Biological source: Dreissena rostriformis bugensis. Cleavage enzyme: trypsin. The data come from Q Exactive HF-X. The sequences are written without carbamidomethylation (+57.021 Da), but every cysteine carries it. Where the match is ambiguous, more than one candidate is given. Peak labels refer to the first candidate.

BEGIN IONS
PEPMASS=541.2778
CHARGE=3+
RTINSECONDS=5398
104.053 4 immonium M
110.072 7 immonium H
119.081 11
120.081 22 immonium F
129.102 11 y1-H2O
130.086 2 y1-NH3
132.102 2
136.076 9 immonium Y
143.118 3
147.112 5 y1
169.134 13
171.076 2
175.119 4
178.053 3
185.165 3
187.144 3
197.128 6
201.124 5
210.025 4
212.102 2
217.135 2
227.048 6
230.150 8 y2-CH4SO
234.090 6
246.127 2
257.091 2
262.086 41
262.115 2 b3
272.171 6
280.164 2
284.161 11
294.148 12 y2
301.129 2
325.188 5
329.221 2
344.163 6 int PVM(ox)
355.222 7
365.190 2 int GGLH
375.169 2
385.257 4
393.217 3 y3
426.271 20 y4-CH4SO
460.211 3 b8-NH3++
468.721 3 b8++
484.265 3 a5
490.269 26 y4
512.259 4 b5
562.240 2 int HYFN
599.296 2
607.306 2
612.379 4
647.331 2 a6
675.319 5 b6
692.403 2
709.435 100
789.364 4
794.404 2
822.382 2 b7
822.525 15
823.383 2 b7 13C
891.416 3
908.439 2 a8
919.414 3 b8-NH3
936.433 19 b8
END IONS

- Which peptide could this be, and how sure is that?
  {"FGGLHYFNPVPVM(ox)K": 0.99}

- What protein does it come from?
  Hydroxyacyl-coenzyme A dehydrogenase, mitochondrial (DPMN_035721, A0A9D4RN86, Dreissena polymorpha), residues 161 to 174.

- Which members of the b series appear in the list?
  b3, b5, b6, b7 and b8.